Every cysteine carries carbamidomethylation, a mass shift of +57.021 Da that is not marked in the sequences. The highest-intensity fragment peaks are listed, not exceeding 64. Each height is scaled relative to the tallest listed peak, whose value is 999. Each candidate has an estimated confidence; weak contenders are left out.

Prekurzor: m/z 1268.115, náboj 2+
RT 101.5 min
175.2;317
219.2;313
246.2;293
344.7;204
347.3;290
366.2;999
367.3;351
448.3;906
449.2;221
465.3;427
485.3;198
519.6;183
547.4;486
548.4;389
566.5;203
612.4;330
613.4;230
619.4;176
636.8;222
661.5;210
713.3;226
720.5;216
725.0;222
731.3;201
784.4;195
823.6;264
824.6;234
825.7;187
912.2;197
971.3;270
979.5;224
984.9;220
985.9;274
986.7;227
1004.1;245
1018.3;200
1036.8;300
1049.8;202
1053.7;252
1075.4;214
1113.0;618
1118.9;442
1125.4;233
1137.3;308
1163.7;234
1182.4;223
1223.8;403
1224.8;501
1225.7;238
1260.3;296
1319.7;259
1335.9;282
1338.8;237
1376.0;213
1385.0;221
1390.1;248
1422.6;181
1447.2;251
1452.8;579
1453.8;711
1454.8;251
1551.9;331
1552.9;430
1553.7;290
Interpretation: AFFVFGDSLVDNGNNDYLVTTAR
Match confidence: 99%
Modified residues: none; Matched intensity: 36%; Cleavages seen: 14 of 22; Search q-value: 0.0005; Observed mass: 2534.215 Da
Marked peaks:
175.2;317 <y1>
219.2;313 <b2>
246.2;293 <y2>
344.7;204 <unassigned>
347.3;290 <y3>
366.2;999 <b3>
367.3;351 <b3 iso1>
448.3;906 <y4>
449.2;221 <y4 iso1>
465.3;427 <b4>
485.3;198 <unassigned>
519.6;183 <unassigned>
547.4;486 <y5>
548.4;389 <unassigned>
566.5;203 <unassigned>
612.4;330 <b5>
613.4;230 <unassigned>
619.4;176 <unassigned>
636.8;222 <unassigned>
661.5;210 <unassigned>
713.3;226 <unassigned>
720.5;216 <unassigned>
725.0;222 <unassigned>
731.3;201 <unassigned>
784.4;195 <b7>
823.6;264 <y7>
824.6;234 <unassigned>
825.7;187 <unassigned>
912.2;197 <unassigned>
971.3;270 <unassigned>
979.5;224 <unassigned>
984.9;220 <unassigned>
985.9;274 <unassigned>
986.7;227 <unassigned>
1004.1;245 <unassigned>
1018.3;200 <unassigned>
1036.8;300 <unassigned>
1049.8;202 <unassigned>
1053.7;252 <unassigned>
1075.4;214 <unassigned>
1113.0;618 <unassigned>
1118.9;442 <unassigned>
1125.4;233 <unassigned>
1137.3;308 <unassigned>
1163.7;234 <unassigned>
1182.4;223 <unassigned>
1223.8;403 <y11>
1224.8;501 <unassigned>
1225.7;238 <unassigned>
1260.3;296 <unassigned>
1319.7;259 <y12-H2O>
1335.9;282 <unassigned>
1338.8;237 <unassigned>
1376.0;213 <unassigned>
1385.0;221 <unassigned>
1390.1;248 <unassigned>
1422.6;181 <unassigned>
1447.2;251 <unassigned>
1452.8;579 <y13>
1453.8;711 <unassigned>
1454.8;251 <unassigned>
1551.9;331 <y14>
1552.9;430 <unassigned>
1553.7;290 <unassigned>

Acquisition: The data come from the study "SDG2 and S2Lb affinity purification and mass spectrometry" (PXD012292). Material from Arabidopsis thaliana was analysed. The sample: material: seedlings; time: 10 days old. Digestion protease: trypsin. The mass spectrometer was Orbitrap Fusion. Expect fragment mass errors of up to 0.5 m/z.